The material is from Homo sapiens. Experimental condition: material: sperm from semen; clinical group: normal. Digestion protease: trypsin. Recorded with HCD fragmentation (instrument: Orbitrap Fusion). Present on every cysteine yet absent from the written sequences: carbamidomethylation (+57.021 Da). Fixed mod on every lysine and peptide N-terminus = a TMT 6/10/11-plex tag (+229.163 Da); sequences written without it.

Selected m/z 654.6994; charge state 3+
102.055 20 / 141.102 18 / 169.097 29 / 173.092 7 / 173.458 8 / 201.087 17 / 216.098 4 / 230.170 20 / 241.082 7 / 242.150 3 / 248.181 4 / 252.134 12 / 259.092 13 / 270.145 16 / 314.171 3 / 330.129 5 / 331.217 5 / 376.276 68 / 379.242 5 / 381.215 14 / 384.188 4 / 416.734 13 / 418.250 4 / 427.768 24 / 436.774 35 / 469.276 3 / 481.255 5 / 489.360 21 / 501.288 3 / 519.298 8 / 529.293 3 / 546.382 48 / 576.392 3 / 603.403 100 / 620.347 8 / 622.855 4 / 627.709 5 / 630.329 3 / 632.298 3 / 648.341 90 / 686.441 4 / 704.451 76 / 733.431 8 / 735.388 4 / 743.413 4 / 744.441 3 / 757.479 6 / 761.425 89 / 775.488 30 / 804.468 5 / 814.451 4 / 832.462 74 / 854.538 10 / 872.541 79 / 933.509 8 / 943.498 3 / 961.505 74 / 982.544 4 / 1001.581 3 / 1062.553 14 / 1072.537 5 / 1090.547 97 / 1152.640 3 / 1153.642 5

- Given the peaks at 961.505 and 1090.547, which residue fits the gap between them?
  The gap comes to 129.042. The residue that fits is glutamate (E), residue mass 129.043.

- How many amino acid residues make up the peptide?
  A total of 15 residues.

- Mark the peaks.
  376.28: y1, 489.36: y2, 546.38: y3, 603.40: y4, 704.45: y5, 775.49: y6, 872.54: y7, 436.77: y7^2, 1001.58: y8, 331.22: b1, 418.25: b2, 519.30: b3, 648.34: b4, 761.43: b5, 832.46: b6, 961.51: b7, 1090.55: b8, 686.44: y5-H2O, 757.48: y6-H2O, 379.24: y6-H2O^2, 854.54: y7-H2O, 427.77: y7-H2O^2, 630.33: b4-H2O, 743.41: b5-H2O, 814.45: b6-H2O, 943.50: b7-H2O, 1072.54: b8-H2O, 620.35: a4, 733.43: a5, 804.47: a6, 933.51: a7, 1062.55: a8, 141.10: int(PA-CO), 169.10: int(PA), 173.09: int(AT), 201.09: int(AE), 216.10: int(TGG), 241.08: int(EE-H2O), 252.13: int(PAT-H2O), 259.09: int(EE), 270.15: int(PAT), 314.17: int(ELA), 330.13: int(AEE), 384.19: int(PATGG), 102.06: imm(E), 230.17: cleaved tag

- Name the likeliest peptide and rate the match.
  TSTELAEEPATGGIK
Confidence: 0.99

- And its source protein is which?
  Golgi-associated RAB2 interactor protein 4 (GARIN4, Q8IYT1), residues 262 to 276.

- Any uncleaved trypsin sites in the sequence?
  No, none.

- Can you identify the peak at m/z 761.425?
  It is b5 at m/z 761.425: the first 5 residues (TSTEL), charge 1+.

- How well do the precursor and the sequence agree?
  By calculation the m/z is 654.6980, which means an error of +2.1 ppm.